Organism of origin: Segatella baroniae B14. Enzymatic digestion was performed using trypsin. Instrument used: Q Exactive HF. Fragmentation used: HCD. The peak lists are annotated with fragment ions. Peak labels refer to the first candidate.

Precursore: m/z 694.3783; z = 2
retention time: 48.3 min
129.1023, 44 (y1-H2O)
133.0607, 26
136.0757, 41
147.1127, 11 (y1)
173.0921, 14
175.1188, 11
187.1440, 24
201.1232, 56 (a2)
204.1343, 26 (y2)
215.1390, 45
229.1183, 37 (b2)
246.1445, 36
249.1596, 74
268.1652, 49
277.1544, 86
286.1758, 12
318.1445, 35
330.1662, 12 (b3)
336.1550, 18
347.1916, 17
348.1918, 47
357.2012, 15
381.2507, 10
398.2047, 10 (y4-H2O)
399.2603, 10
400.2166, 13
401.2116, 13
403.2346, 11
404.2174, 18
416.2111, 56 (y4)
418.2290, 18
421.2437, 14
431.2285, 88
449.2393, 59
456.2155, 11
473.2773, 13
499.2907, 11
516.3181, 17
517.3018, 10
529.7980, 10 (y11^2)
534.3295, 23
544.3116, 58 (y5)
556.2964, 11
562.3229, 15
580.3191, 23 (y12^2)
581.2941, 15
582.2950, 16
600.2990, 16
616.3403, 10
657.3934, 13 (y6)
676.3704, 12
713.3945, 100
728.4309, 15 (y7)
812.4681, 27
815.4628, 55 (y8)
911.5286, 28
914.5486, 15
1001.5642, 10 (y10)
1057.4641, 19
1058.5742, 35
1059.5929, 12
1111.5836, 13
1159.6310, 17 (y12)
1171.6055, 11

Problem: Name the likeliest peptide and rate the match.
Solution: DLTGSVSALKPDGK
Certainty: 99%
Other possibilities: -

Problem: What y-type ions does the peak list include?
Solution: y1, y2, y4, y5, y6, y7, y8, y10, y11 and y12.

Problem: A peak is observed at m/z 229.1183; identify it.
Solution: The peak at m/z 229.1183 is assigned to b2, which represents the first 2 residues (DL), charge 1+.

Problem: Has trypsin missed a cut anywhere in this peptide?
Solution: No, none.